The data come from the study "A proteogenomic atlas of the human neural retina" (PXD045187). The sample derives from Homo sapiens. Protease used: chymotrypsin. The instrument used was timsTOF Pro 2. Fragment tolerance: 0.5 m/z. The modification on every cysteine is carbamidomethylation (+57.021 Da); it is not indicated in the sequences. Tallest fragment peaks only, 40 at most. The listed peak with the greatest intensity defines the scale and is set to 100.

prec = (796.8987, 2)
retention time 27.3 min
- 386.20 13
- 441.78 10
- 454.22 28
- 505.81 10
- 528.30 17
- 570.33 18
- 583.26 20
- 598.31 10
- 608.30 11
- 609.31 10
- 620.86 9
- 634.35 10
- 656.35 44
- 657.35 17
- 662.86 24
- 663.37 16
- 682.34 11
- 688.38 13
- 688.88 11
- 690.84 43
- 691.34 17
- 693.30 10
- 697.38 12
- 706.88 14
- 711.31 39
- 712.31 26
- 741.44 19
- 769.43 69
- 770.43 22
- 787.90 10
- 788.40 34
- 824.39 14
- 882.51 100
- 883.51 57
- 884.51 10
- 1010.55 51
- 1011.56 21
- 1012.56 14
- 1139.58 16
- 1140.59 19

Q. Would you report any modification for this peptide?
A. Nope.

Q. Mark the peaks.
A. y4+ at 454.22, y5+ at 583.26, y6+ at 711.31, y7+ at 824.39, b4+ at 528.30, b5+ at 656.35, b6+ at 769.43, b7+ at 882.51, b7++ at 441.78, b8+ at 1010.55, b8++ at 505.81, b9+ at 1139.58, b9++ at 570.33, b10++ at 634.35, b11++ at 662.86, y6-H2O+ at 693.30, a6+ at 741.44, precursor-H2O++ at 787.90, b5+ isotope at 657.35, b6+ isotope at 770.43, b7+ isotope at 883.51, b8+ isotope at 1011.56

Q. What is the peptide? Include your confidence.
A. REELQLLQEQGSY
Certainty: high
Close rivals: none close

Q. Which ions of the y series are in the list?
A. y4, y5, y6 and y7.